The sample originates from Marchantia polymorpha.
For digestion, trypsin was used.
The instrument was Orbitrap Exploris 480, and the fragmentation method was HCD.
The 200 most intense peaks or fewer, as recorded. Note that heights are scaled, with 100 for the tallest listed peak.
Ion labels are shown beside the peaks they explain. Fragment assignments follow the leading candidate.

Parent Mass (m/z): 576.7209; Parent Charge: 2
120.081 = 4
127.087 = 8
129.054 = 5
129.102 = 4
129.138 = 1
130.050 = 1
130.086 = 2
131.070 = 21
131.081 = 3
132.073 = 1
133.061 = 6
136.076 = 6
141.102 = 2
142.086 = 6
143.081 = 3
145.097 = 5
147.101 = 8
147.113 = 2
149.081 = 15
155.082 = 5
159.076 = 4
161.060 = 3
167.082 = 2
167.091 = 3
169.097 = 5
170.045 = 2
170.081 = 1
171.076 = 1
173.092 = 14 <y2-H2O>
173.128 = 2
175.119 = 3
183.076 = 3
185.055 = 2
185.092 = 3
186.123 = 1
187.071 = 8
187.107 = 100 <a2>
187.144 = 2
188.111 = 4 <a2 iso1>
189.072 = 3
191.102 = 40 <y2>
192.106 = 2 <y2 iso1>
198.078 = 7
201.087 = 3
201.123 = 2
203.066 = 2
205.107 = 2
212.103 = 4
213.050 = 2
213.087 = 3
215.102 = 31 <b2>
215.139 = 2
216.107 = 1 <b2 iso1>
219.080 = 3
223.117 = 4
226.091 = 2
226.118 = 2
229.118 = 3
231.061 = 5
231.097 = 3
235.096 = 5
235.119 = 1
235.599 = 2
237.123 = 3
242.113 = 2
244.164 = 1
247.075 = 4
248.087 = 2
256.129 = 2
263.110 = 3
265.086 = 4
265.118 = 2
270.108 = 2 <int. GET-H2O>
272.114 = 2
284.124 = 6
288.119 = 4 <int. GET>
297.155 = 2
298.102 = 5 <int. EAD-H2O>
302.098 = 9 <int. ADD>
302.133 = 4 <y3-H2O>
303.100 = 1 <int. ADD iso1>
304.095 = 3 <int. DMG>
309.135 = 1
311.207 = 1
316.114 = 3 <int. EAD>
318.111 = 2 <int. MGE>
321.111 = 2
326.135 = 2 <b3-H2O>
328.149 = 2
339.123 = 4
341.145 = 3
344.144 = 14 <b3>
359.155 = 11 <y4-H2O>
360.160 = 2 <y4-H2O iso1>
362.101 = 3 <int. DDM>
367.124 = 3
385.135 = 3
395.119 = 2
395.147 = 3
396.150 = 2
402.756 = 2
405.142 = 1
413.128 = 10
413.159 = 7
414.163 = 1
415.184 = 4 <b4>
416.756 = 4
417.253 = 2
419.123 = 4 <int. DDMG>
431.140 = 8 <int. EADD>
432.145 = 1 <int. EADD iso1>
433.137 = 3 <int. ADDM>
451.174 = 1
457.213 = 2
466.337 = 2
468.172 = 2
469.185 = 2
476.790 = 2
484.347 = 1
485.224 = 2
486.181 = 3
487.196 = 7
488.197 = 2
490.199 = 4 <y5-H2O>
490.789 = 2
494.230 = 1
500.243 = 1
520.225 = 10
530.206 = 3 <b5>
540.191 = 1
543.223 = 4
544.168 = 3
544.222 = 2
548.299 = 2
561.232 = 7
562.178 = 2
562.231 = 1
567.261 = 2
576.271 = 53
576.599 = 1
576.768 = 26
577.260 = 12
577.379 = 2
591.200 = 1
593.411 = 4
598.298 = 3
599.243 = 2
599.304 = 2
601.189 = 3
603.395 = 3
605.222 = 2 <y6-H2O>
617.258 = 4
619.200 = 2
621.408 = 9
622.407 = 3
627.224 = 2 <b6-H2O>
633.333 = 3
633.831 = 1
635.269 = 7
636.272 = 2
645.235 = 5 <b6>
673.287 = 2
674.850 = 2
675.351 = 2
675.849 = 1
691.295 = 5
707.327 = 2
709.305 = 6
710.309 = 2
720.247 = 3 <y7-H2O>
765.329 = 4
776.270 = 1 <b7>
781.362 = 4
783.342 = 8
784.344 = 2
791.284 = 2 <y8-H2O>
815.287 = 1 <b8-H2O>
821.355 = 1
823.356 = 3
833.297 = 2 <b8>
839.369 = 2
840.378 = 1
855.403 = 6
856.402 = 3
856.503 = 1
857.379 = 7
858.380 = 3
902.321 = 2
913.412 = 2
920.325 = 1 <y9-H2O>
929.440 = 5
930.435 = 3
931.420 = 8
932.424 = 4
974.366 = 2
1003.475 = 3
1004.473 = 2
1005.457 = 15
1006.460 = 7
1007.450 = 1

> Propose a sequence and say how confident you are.
DVEADDMGETA [99%]